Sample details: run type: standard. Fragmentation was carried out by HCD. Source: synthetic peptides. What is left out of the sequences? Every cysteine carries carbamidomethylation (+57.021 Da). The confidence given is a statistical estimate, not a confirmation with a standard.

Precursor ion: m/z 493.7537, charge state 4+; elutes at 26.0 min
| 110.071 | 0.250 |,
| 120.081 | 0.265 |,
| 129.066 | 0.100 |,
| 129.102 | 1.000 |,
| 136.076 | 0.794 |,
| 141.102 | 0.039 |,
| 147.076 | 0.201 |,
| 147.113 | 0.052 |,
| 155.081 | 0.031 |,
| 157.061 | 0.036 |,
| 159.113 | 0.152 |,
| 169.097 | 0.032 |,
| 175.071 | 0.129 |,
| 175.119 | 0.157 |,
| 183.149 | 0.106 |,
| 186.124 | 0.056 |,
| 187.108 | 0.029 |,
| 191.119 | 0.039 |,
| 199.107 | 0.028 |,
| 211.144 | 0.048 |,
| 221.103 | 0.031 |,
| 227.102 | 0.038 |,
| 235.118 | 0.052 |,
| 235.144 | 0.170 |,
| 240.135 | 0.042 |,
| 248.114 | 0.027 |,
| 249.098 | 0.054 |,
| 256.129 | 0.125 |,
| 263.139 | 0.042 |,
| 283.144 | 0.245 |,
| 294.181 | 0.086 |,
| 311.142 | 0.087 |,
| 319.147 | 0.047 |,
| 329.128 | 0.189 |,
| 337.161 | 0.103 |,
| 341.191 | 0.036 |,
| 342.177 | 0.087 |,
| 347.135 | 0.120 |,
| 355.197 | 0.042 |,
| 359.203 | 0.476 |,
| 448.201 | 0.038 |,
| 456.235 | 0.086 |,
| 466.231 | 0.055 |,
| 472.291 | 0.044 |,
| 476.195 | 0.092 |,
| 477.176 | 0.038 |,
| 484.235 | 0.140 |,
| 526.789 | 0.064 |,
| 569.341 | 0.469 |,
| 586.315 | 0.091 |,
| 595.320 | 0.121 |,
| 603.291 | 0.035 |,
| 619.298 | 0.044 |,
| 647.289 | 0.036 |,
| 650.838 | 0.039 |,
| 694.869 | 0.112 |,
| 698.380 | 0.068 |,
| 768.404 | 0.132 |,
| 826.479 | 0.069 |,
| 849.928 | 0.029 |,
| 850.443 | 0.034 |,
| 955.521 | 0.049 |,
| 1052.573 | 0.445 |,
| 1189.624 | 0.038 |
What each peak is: y1 at 175.119, y3 at 359.203, y4 at 472.291, y5 at 569.341, y6 at 698.380, y7 at 826.479, y8 at 955.521, y9 at 1052.573, y9^2 at 526.789, y10 at 1189.624, y10^2 at 595.320, y12^2 at 694.869, y13^2 at 768.404, y14^2 at 849.928, b2 at 175.071, y3-H2O at 341.191, y3-NH3 at 342.177, y10-H2O^2 at 586.315, y11-NH3^2 at 650.838, b2-H2O at 157.061, b3-H2O at 256.129, a2 at 147.076, int(SV-CO) at 159.113, int(SV-H2O) at 169.097, int(PL-CO) at 183.149, int(SV) at 187.108, int(PE-CO) at 199.107, int(PL) at 211.144, int(PE) at 227.102, int(HP) at 235.118, int(VY-CO) at 235.144, int(VY) at 263.139, int(YF-CO) at 283.144, int(YF) at 311.142, int(AQH) at 337.161, int(PEK) at 355.197, imm H at 110.071, imm F at 120.081, imm Y at 136.076
Assignment: SSVYFAQHPEKEPLPSR, firm, 99%
Modified residues: none | Precursor error: +0.3 ppm | Intensity explained: 69% | Residues the ladder does not order: A6-Q7, P15-S16